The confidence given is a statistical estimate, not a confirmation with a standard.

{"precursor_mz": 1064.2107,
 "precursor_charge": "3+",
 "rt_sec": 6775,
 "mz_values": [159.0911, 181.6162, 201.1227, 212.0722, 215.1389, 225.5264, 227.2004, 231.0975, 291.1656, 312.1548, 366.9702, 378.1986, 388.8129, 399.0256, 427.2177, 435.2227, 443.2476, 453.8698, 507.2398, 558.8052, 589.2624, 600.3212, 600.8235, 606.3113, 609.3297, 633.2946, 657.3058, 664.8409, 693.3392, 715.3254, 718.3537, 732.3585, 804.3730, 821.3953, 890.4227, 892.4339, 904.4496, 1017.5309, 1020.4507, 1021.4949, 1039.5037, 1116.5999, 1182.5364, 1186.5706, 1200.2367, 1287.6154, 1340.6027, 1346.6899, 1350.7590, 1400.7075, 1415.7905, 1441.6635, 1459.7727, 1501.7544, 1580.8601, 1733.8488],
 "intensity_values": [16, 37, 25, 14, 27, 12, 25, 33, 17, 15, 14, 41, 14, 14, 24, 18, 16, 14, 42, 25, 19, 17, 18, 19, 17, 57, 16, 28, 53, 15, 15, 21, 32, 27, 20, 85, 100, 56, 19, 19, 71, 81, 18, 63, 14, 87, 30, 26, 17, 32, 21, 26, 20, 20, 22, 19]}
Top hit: [Carbamidomethyl]-KVNYENVIVTEITETLTFFAQSVESGSK (confidence 35%); or K[Carbamidomethyl]VNYENVIVTEITETLTFFAQSVESGSK (confidence 25%)
Observed mass: 3189.610 Da
Marked peaks for the leading candidate: y(3) 291.1656, y(4) 378.1986, y(5) 507.2398, y(6) 606.3113, y(7) 693.3392, y(8) 821.3953, y(9) 892.4339, y(10) 1039.5037, y(11) 1186.5706, y(12) 1287.6154, y(13) 1400.7075, y(14) 1501.7544, b(7) 904.4496, b(8) 1017.5309, b(9) 1116.5999, b(9)^2+ 558.8052, b(10)^2+ 609.3297, b(11) 1346.6899, b(12) 1459.7727, y(8)-NH3 804.3730, y(10)-H2O 1021.4949, b(10)-H2O^2+ 600.3212, b(11)-H2O^2+ 664.8409, internal-VT 201.1227, internal-IT 215.1389, internal-TE 231.0975, internal-IVTE 443.2476, b(10)-H2O^2+ isotope 600.8235

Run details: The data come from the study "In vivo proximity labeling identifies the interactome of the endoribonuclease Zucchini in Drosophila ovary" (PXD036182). Sample origin: Drosophila melanogaster. The sample: material: ovary; extract: streptavidin-enriched biotinylated peptides. The peptides come from proteins digested with trypsin. Mass spectrometer Orbitrap Eclipse, fragmentation HCD.